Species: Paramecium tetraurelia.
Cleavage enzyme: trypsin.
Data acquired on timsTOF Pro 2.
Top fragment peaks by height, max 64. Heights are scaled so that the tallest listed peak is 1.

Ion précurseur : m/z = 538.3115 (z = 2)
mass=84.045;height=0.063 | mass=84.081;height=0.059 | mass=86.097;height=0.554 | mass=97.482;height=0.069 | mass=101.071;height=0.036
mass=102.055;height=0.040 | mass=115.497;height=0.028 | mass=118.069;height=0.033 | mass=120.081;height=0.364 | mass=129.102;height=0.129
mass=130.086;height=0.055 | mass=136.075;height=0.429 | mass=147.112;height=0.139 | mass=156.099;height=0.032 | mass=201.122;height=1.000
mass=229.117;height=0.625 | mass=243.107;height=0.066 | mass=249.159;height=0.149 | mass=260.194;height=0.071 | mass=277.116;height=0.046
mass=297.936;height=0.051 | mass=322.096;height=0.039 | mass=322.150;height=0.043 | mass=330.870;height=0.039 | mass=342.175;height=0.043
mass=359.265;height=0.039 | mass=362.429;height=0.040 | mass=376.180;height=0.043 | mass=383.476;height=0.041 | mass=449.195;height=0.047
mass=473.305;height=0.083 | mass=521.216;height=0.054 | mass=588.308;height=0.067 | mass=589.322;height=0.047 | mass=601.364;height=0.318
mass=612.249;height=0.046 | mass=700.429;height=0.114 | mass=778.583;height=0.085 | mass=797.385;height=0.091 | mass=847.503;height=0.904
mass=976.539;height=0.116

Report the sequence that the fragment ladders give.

The neutral mass calculated from the precursor m/z 538.3115 and charge 2+ is 1074.608 Da.

Here is the y series, read from the C-terminus and starting from water plus a proton (19.018):
y1 147.112: +128.094 = K
y2 260.194: +113.082 = L/I
y3 359.265: +99.071 = V
y4 473.305: +114.040 = N
y5 601.364: +128.059 = Q
y6 700.429: +99.065 = V
y7 847.503: +147.074 = F
y8 976.539: +129.036 = E
The last y ion falls 99.08 short of MH+, which corresponds to V

b series, N-terminal end first, starting from the mass of a proton (1.007):
b2 229.117: +228.110 = a gap that may be D + L/I, or E + V, or M + P (this step gives no order)
b3 376.180: +147.063 = F

The spectrum matches VEFVQNVLK, whose calculated mass is 1074.607 Da. The steps do not tell L from I, so the letters chosen there are not shown by the ladders.

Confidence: 0.99
Explained peaks: {"201.12": "a2", "847.50": "y7", "229.12": "b2", "86.10": "immonium L/I", "120.08": "immonium F", "601.36": "y5", "147.11": "y1", "129.10": "y1-H2O", "976.54": "y8", "700.43": "y6", "473.31": "y4", "260.19": "y2", "243.11": "int(QN)", "84.05": "immonium E-H2O", "84.08": "immonium K-NH3", "130.09": "y1-NH3", "277.12": "int(EF)", "376.18": "b3", "342.18": "int(VQN)", "102.06": "immonium E", "359.27": "y3", "101.07": "immonium Q"}